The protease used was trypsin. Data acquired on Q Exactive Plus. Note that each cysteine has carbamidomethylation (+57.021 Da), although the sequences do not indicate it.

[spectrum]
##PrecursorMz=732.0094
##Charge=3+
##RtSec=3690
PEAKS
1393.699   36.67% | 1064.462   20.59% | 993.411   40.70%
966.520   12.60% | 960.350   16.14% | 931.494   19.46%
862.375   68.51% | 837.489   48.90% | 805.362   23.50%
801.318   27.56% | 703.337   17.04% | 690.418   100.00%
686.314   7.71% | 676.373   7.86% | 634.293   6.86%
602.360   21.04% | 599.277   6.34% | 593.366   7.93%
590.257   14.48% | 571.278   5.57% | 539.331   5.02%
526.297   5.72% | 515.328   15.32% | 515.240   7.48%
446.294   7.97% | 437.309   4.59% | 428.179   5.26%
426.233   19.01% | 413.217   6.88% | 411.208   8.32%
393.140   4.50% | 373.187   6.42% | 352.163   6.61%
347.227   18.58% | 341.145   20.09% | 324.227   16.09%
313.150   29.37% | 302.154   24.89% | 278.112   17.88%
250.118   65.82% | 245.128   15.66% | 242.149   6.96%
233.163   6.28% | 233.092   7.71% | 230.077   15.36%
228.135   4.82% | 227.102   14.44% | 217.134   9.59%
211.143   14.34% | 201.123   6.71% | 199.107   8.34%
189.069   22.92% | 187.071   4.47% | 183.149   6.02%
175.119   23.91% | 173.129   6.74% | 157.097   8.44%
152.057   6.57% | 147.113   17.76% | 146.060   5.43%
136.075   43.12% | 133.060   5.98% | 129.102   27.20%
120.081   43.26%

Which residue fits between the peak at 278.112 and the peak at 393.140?
Delta = 115.028; match: aspartate (D) (residue mass 115.027).

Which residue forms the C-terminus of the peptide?
It is lysine (K).

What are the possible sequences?
NYDS[Phospho]KIPENSEFPFVSLK, firm, 99%

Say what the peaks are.
- y1+, 147.113
- y3+, 347.227
- y4+, 446.294
- y5+, 593.366
- y6+, 690.418
- y7+, 837.489
- y8+, 966.520
- y12+, 1393.699
- b2+, 278.112
- b3+, 393.140
- b6+, 801.318
- y1-H2O+, 129.102
- b5-H3PO4+, 590.257
- b6-H3PO4+, 703.337
- a2+, 250.118
- int(SL-CO), 173.129
- int(IP-CO), 183.149
- int(PE-CO), 199.107
- int(SL), 201.123
- int(IP), 211.143
- int(FP-CO), 217.134
- int(PE), 227.102
- int(FP), 245.128
- int(PEN), 341.145
- int(PENS), 428.179
- F immonium, 120.081
- Y immonium, 136.075

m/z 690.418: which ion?
Peak m/z 690.418 -> y6+: the last 6 residues (PFVSLK), charge 1+.

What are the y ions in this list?
y1, y3, y4, y5, y6, y7, y8 and y12.

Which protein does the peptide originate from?
Lysine-specific demethylase RSBN1L (RSBN1L, Q6PCB5), residues 312 to 329.

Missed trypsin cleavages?
1 found, after K5.